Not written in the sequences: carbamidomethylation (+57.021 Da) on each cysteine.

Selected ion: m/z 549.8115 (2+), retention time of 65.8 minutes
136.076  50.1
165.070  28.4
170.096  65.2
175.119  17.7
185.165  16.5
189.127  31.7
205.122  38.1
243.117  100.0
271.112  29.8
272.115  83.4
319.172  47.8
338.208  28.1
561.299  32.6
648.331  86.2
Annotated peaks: {"y1 +R": 175.119, "y3 +GS": 319.172, "y5 +LE": 561.299, "y6 +S": 648.331, "b3 +[Gln->pyro-Glu]-QLL": 338.208}
Interpretation: [Gln->pyro-Glu]-QLLLSLEGSR - 99%
Modifications: cyclisation to pyroglutamate on the N-terminus; Elemental formula: C48H83N13O16; Bonds covered: 5 of 9; Taxon: Equus caballus; Measured neutral mass: 1097.608 Da

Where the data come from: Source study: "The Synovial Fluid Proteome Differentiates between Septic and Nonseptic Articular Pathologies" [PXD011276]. Derived from Equus caballus. Sample conditions: material: synovial fluid; health: osteochondrosis; extract: ProteoMiner low-abundance protein enrichment, on-bead tryptic digest. The proteins had been digested by trypsin. MS/MS acquired on Q Exactive.